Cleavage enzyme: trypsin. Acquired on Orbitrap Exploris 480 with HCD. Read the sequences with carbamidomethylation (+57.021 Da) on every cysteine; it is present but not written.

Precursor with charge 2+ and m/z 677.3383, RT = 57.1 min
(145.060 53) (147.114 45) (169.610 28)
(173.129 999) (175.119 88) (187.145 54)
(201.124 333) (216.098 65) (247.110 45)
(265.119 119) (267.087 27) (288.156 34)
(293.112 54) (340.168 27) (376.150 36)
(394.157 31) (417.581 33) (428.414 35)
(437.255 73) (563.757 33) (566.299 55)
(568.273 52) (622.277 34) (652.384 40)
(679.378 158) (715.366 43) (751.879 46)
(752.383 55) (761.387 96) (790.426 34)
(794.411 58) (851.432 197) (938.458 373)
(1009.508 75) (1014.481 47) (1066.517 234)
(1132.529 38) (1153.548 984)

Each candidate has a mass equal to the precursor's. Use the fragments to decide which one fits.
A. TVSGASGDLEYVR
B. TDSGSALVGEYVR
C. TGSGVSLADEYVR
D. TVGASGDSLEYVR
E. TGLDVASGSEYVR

A. Matched b and y ions by option: 12 for A, 3 for B, 3 for C, 7 for D and 3 for E.

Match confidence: very strong, 99%
Fragment matches: 145.060 (internal-SG), 173.129 (a2), 175.119 (y1), 201.124 (b2), 216.098 (internal-SGA), 265.119 (internal-EY-28), 288.156 (b3), 293.112 (internal-EY), 437.255 (y3), 566.299 (y4), 568.273 (y11-18^2+), 679.378 (y5), 794.411 (y6), 851.432 (y7), 938.458 (y8), 1009.508 (y9), 1066.517 (y10), 1153.548 (y11)